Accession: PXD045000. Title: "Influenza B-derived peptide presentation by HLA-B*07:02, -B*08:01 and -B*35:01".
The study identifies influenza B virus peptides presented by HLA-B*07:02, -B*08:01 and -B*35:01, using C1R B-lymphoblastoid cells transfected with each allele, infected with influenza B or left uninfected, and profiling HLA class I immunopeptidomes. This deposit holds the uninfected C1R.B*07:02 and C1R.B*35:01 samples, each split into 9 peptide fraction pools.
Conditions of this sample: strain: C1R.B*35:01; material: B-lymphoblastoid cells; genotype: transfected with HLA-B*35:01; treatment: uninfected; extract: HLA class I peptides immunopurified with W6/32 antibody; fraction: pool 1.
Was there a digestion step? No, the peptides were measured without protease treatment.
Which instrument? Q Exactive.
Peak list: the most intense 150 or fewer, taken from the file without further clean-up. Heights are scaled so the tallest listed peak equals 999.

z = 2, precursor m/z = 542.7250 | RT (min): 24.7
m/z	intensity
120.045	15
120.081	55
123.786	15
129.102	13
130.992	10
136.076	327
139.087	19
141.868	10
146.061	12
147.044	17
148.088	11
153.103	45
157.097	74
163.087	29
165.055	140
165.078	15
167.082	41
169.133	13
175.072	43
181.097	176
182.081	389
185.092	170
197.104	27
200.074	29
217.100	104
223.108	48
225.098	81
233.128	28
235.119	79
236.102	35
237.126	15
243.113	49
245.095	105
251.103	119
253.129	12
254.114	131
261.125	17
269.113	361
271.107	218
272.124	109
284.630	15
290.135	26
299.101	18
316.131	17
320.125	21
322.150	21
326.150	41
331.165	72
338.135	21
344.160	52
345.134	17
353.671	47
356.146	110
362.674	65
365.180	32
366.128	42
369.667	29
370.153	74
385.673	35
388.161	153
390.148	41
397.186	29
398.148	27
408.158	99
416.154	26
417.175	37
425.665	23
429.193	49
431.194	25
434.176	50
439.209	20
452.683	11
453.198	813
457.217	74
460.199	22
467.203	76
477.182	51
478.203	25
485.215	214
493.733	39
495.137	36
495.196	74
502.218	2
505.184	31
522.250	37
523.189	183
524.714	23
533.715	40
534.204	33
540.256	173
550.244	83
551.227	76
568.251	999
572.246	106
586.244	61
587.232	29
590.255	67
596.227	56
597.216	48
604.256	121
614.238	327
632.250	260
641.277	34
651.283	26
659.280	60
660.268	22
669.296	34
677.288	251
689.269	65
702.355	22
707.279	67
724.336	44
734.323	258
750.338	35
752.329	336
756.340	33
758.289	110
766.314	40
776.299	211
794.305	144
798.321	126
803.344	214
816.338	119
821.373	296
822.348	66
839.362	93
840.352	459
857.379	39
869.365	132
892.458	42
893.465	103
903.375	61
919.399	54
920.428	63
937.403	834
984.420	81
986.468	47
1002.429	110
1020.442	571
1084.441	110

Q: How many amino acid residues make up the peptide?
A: Residues: 9.

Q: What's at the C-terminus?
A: Y (tyrosine).

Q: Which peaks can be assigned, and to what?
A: y1 +Y = 182.081 | y2 +S = 269.113 | y3 +S = 356.146 | y4 +P = 453.198 | y5 +H = 590.255 | y6 +S = 677.288 | y7 +Y = 840.352 | y8 +P = 937.403 | b2 +M[+15.9949]P = 245.095 | b3 +Y = 408.158 | b5 +SH = 632.250 | b7 +PS = 816.338 | b8 +S = 903.375 | y2-H2O = 251.103 | y3-H2O = 338.135 | y5-H2O = 572.246 | y6-H2O = 659.280 | y7-H2O = 822.348 | y8-H2O = 919.399 | y8-H2O²⁺ = 460.199 | b2-CH4SO = 181.097 | b3-CH4SO = 344.160 | b3-H2O = 390.148 | b4-CH4SO = 431.194 | b4-H2O = 477.182 | b5-CH4SO = 568.251 | b5-H2O = 614.238 | b7-H2O = 798.321 | b8-CH4SO = 839.362 | a2 = 217.100 | a5 = 604.256 | precursor-H2O²⁺ = 533.715 | precursor = 1084.441 | internal PS-CO = 157.097 | internal PS-H2O = 167.082 | internal SS = 175.072 | internal PS = 185.092 | internal SH-CO = 197.104 | internal SH = 225.098 | internal PY-CO = 233.128 | internal HP = 235.119 | internal PSS-H2O = 254.114 | internal PY = 261.125 | internal PSS = 272.124 | internal SHP = 322.150 | internal YSH-H2O = 370.153 | internal YSH = 388.161 | internal PYSH = 485.215 | internal PYSHPS = 669.296 | Y immonium = 136.076

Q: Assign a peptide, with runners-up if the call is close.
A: M[+15.9949]PYSHPSSY (prob. 0.99)

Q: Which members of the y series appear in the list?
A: y1, y2, y3, y4, y5, y6, y7 and y8.